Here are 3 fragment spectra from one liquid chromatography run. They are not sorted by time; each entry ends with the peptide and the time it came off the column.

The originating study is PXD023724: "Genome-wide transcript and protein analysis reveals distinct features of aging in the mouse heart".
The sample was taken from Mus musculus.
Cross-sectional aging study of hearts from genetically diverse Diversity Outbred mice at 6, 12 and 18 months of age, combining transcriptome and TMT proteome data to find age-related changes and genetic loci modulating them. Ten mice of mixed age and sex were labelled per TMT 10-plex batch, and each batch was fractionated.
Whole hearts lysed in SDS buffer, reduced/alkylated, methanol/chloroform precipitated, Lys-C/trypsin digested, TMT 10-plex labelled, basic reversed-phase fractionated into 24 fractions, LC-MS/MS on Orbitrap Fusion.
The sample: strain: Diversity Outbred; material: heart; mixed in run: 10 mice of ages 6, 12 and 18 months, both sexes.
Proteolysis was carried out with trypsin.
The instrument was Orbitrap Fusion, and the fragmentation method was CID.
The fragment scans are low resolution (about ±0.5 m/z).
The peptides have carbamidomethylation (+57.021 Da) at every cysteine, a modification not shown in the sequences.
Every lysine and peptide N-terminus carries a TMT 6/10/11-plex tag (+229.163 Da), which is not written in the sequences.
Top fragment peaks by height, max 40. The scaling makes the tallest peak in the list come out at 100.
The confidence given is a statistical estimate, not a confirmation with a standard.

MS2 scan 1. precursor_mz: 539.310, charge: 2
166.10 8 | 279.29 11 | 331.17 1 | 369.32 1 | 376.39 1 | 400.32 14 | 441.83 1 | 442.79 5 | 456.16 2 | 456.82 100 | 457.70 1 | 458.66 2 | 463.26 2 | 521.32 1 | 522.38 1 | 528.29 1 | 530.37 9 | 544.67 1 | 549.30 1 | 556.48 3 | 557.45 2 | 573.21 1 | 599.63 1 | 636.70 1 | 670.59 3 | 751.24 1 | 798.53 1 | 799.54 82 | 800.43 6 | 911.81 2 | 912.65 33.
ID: INVNEIF (98%)
Fragment annotation: b(5) (799.54) | b(6) (912.65) | y(2) (279.29) | parent-18^2 (530.37) | y(1) (166.10) | b(5)+i (800.43) | b(3) (556.48) | b(4) (670.59)
Elution time: 132.0 minutes

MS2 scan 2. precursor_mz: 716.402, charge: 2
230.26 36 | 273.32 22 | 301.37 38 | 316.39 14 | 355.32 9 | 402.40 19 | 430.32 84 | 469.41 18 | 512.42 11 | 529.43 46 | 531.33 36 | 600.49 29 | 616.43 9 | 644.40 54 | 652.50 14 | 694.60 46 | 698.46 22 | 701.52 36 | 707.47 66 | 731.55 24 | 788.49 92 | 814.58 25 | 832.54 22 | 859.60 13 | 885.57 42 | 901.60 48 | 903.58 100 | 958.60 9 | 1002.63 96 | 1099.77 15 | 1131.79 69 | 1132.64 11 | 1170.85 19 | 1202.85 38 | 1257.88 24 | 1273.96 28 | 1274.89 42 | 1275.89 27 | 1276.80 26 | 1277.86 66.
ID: AETLSTAPVASR (99%)
Fragment annotation: b(7) (903.58) | y(10) (1002.63) | y(8) (788.49) | b(2) (430.32) | y(11) (1131.79) | parent-18^2 (707.47) | b(4) (644.40) | y(9) (901.60) | y(5) (529.43) | b(7)-18 (885.57) | b(1) (301.37) | b(3) (531.33) | y(7) (701.52) | y(6) (600.49) | b(6)-18 (814.58) | b(5) (731.55) | b(11) (1257.88) | a(1) (273.32) | b(6) (832.54) | b(10) (1170.85) | a(2) (402.40) | b(9) (1099.77) | y(5)-17 (512.42) | y(11)+i (1132.64) | a(4) (616.43)
Elution time: 28.5 minutes

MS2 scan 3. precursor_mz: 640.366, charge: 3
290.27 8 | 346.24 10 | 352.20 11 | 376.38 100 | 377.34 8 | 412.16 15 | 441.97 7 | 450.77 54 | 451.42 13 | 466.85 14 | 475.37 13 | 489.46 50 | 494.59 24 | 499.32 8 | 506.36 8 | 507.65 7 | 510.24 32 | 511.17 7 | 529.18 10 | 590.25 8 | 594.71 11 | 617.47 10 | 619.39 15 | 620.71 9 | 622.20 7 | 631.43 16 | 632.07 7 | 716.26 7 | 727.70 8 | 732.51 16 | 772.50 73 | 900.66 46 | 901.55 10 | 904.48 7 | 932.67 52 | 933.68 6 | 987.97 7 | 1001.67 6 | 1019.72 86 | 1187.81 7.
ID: YLPDTLSPADQLK (99%)
Fragment annotation: y(1) (376.38) | b(7) (1019.72) | b(12)^2 (772.50) | y(6)^2 (450.77) | b(6) (932.67) | y(2) (489.46) | y(6) (900.66) | b(7)^2 (510.24) | y(7)^2 (494.59) | y(4) (732.51) | b(6)^2 (466.85) | b(9)^2 (594.71) | y(3) (617.47) | y(6)+i (901.55) | y(1)+i (377.34) | b(2) (506.36) | b(11)^2 (716.26) | b(9) (1187.81) | y(6)-18^2 (441.97) | b(6)+i (933.68) | b(7)-18 (1001.67)
Elution time: 104.7 minutes